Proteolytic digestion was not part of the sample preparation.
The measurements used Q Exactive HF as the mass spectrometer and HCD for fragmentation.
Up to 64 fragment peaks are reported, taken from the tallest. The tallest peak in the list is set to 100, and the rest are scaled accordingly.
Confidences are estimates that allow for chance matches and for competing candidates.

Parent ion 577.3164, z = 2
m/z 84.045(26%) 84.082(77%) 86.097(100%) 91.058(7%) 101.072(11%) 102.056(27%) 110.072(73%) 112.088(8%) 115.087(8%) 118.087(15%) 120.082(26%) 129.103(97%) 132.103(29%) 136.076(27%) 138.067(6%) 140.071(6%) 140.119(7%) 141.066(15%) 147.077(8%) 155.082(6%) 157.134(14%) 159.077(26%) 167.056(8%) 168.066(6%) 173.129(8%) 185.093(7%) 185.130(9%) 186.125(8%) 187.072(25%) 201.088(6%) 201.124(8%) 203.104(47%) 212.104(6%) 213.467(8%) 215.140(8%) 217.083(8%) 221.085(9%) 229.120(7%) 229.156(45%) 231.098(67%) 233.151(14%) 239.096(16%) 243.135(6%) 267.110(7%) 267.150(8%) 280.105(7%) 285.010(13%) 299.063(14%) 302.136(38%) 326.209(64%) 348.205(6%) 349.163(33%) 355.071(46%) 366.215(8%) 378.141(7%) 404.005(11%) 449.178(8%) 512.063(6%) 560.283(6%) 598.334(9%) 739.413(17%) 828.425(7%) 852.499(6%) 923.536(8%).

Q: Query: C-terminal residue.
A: It is leucine or isoleucine (L/I).

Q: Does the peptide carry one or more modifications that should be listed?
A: Negative.

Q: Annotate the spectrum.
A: y1 (132.103); y2 (229.156); y3 (326.209); y7 (739.413); y8 (852.499); y9 (923.536); b2 (231.098); b3 (302.136); b8 (828.425); a2 (203.104); imm(E-H2O) (84.045); imm(K-NH3) (84.082); imm(L/I) (86.097); imm(E) (102.056)

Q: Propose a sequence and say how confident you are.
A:
  TEAIGKNNPPL (secure)

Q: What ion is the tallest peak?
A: Peak m/z 86.097 -> imm(L/I): the immonium ion of leucine or isoleucine.

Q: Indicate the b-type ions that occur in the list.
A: b2, b3 and b8.

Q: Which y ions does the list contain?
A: y1, y2, y3, y7, y8 and y9.